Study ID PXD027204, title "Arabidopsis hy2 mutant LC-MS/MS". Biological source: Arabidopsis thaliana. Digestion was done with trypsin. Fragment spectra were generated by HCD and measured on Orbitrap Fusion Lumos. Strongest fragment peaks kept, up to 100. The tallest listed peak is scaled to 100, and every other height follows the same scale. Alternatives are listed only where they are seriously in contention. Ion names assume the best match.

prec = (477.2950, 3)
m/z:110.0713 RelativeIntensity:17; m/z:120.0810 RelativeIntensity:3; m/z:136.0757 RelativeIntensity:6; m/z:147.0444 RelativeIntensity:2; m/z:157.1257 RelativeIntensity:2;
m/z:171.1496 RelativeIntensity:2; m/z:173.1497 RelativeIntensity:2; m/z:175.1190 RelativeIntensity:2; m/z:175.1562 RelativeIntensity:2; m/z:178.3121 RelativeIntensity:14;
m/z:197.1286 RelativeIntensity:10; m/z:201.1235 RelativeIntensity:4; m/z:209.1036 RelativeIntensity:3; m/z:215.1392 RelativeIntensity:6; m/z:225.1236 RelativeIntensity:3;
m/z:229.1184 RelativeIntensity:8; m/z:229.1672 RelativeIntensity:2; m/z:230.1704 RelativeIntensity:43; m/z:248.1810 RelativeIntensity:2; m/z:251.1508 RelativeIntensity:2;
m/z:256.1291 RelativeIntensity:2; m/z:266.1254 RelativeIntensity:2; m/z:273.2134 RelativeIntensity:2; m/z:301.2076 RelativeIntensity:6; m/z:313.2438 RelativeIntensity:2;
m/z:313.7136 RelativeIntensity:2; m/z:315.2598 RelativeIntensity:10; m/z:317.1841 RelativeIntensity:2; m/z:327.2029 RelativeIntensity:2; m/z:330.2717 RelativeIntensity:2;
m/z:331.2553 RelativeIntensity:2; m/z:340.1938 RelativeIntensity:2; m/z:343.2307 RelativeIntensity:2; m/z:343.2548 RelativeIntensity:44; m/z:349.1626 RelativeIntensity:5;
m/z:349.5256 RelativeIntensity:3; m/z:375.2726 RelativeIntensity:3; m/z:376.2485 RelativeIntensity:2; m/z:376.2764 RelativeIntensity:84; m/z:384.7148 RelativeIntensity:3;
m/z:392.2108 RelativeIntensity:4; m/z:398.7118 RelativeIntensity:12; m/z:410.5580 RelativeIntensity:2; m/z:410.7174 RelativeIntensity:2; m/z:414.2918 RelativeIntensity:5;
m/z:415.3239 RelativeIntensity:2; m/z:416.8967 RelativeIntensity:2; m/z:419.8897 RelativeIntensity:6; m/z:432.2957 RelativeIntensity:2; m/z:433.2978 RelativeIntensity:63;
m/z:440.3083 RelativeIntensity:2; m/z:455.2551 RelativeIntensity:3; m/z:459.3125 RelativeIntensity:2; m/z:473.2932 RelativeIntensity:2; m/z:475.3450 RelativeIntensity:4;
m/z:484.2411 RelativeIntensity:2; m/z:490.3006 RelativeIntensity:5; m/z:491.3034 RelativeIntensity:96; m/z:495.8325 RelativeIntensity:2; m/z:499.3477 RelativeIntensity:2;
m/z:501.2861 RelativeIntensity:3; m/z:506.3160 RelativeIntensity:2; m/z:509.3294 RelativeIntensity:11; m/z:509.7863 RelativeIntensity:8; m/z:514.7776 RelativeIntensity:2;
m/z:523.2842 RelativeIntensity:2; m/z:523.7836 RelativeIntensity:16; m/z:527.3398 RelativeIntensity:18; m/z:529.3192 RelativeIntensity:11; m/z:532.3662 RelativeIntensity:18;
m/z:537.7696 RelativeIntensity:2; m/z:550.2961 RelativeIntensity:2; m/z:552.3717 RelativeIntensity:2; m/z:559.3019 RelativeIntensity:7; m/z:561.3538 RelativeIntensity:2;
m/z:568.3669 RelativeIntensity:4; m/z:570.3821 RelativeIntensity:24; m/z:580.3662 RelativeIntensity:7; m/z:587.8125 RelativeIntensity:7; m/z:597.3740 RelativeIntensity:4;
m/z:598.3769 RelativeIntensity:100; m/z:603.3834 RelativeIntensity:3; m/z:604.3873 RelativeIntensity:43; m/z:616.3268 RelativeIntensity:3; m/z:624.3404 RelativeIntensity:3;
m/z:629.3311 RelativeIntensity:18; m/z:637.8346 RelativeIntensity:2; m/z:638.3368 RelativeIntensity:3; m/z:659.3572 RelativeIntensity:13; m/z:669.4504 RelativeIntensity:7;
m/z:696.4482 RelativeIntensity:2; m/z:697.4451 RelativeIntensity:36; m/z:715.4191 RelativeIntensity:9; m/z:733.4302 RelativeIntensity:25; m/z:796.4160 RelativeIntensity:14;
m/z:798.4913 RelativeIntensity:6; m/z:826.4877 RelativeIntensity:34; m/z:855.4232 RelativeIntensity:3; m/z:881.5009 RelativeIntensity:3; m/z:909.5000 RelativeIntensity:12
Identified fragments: 376.2764 [y(1) +K(+229.16)] | 491.3034 [y(2) +D] | 604.3873 [y(3) +I] | 733.4302 [y(4) +E] | 343.2548 [b(1) +(+229.16)-L] | 440.3083 [b(2) +P] | 527.3398 [b(3) +S] | 598.3769 [b(4) +A] | 697.4451 [b(5) +V] | 826.4877 [b(6) +E] | 473.2932 [y(2)-H2O] | 715.4191 [y(4)-H2O] | 509.3294 [b(3)-H2O] | 580.3662 [b(4)-H2O] | 315.2598 [a(1)] | 499.3477 [a(3)] | 570.3821 [a(4)] | 669.4504 [a(5)] | 798.4913 [a(6)] | 201.1235 [int(VE-CO)] | 229.1184 [int(VE)] | 256.1291 [int(PSA)] | 484.2411 [int(PSAVE)] | 230.1704 [whole tag]
Interpretation: (+229.16)-LPSAVEIDK(+229.16)
Confidence in the match: almost certain
Alternative assignments: none found
Mods: a TMT 6/10/11-plex tag on the N-terminus and a TMT 6/10/11-plex tag on K9 | Calculated mass: 1428.8594 Da | Mass error: +2.7 ppm | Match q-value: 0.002 | From protein: Signal recognition particle 19 kDa protein (SRP19, Q943Z6) | Protein positions: 54-62 | Taxon: Arabidopsis thaliana | Measured neutral mass: 1428.863 Da | Residues the ladder does not order: none
Another precursor seems to contribute: (+229.16)-LSGGDHIHAGTVVGK(+229.16), 4+, precursor 477.28. Ions: 433.2978 [y(2)] | 532.3662 [y(3)] | 659.3572 [b(5)] | 796.4160 [b(6)] | 909.5000 [b(7)]